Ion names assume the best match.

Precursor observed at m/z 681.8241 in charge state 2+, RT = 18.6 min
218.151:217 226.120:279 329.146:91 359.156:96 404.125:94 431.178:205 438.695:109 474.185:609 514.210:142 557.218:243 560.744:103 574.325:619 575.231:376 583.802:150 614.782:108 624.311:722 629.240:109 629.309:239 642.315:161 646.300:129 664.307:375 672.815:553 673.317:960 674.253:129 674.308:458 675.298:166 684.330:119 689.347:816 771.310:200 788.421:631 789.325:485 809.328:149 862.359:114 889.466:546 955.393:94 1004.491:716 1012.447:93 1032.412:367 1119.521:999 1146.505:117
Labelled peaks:
1119.521,y10
673.317,p-NH3++
624.311,y11++
1004.491,y9
788.421,y7
474.185,b4
672.815,p-H2O++
889.466,y8
575.231,b5
226.120,b2-H2O
557.218,b5-H2O
218.151,y2
359.156,b3
Proposed sequence: DKDDTIDNEVAK - very high
Modified residues: none
Mass error: +1.9 ppm
Bond coverage: 6 of 11
Residues the ladder does not order: I6-V10, A11-K12

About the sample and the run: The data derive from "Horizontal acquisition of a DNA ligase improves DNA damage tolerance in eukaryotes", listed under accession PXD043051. The sample under study is from Adineta vaga. Sample details: material: whole animal soluble protein extract. Proteins were proteolysed with trypsin. Mass spectrometer: timsTOF Pro.